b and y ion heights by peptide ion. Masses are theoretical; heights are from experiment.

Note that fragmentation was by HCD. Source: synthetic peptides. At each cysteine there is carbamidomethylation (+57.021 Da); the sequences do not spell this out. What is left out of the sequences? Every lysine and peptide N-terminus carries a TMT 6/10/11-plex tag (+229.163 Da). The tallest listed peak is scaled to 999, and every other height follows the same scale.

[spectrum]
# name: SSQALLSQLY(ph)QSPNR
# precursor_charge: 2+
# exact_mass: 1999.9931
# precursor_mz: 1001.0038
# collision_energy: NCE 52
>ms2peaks
175.119 [549] (y1)
289.162 [40] (y2)
317.202 [559] (b1)
386.215 [340] (y3)
404.234 [519] (b2)
473.247 [110] (y4)
532.293 [999] (b3)
601.305 [40] (y5)
603.330 [889] (b4)
716.414 [410] (b5)
829.498 [90] (b6)
916.530 [60] (b7)

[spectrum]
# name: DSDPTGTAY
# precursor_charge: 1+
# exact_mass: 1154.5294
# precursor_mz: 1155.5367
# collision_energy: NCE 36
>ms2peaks
345.197 [150] (b1)
432.229 [90] (b2)
547.256 [999] (b3)
609.288 [20] (y6)
644.309 [40] (b4)
745.357 [50] (b5)
802.378 [70] (b6)
903.426 [40] (b7)
974.463 [20] (b8)

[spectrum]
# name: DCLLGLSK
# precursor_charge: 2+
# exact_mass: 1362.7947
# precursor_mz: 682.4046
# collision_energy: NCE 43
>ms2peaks
345.197 [999] (b1)
376.276 [370] (y1)
463.308 [470] (y2)
505.228 [979] (b2)
576.392 [130] (y3)
618.312 [549] (b3)
633.413 [430] (y4)
731.396 [310] (b4)
746.497 [190] (y5)
788.417 [450] (b5)
859.581 [50] (y6)
901.501 [100] (b6)
988.534 [20] (b7)
1019.612 [30] (y7)

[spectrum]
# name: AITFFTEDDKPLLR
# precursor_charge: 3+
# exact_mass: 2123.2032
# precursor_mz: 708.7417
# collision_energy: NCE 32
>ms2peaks
175.119 [220] (y1)
288.203 [20] (y2)
301.207 [110] (b1)
414.291 [100] (b2)
428.303 [999] (y5(2+))
485.816 [430] (y6(2+))
498.340 [100] (y4)
515.339 [70] (b3)
543.329 [120] (y7(2+))
607.851 [20] (y8(2+))
658.375 [30] (y9(2+))
662.407 [100] (b4)
731.909 [30] (y10(2+))
805.443 [30] (y11(2+))
809.476 [60] (b5)
813.943 [160] (b10(2+))
855.598 [30] (y5)
855.967 [70] (y12(2+))
910.524 [20] (b6)
912.509 [60] (y13(2+))
919.011 [60] (b12(2+))
970.625 [10] (y6)
975.553 [110] (b13(2+))
1039.566 [20] (b7)
1154.593 [70] (b8)
1214.694 [10] (y8)
1269.620 [130] (b9)
1315.742 [10] (y9)

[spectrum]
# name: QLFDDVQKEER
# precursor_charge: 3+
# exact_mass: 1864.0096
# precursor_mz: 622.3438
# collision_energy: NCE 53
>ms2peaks
120.081 [739] (F immonium)
175.119 [839] (y1)
304.162 [400] (y2)
358.229 [999] (b1)
433.204 [40] (y3)
471.313 [300] (b2)
509.298 [20] (y6(2+))
618.381 [50] (b3)
733.408 [100] (b4)
848.435 [180] (b5)
1017.589 [10] (y6)